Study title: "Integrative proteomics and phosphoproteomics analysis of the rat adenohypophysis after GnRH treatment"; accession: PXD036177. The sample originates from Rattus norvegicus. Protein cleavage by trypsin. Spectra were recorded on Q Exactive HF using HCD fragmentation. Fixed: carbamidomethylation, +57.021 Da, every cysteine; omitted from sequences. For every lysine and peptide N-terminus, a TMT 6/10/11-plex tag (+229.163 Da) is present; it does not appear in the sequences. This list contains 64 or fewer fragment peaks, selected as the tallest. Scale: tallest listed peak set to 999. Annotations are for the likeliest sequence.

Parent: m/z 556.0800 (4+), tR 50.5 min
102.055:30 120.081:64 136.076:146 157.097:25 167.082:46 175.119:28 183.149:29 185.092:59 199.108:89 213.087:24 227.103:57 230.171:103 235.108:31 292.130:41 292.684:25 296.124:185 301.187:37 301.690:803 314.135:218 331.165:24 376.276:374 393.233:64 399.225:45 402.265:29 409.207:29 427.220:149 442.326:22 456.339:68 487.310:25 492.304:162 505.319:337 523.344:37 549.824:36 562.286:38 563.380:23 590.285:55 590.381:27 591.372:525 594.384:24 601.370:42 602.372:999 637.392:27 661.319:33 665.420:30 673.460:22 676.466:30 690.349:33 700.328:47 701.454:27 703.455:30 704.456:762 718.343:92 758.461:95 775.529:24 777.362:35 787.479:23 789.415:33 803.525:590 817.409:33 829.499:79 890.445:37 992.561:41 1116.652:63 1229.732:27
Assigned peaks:
* 376.276 = y1 +K
* 505.319 = y2 +E
* 602.372 = y3 +P
* 301.690 = y3^2
* 758.461 = y5 +GV
* 829.499 = y6 +A
* 992.561 = y7 +Y
* 393.233 = b1 +Y
* 492.304 = b2 +V
* 591.372 = b3 +V
* 704.456 = b4 +L
* 803.525 = b5 +V
* 1116.652 = b8 +PSE
* 1229.732 = b9 +L
* 487.310 = y2-H2O
* 292.684 = y3-H2O^2
* 563.380 = a3
* 775.529 = a5
* 157.097 = internal-GV
* 167.082 = internal-PS-H2O
* 185.092 = internal-PS
* 199.108 = internal-PE-CO
* 227.103 = internal-PE
* 235.108 = internal-YA
* 292.130 = internal-YAG
* 296.124 = internal-PSE-H2O
* 314.135 = internal-PSE
* 427.220 = internal-PSEL
* 590.285 = internal-PSELY
* 661.319 = internal-PSELYA
* 102.055 = immonium E
* 136.076 = immonium Y
* 230.171 = whole tag
Hits:
- YVVLVPSELYAGVPEK	99%
Precursor mass error: +4.4 ppm | Matched intensity: 85% | Cleavages seen: 12 of 15 | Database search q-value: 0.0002 | Precursor neutral mass: 2220.291 Da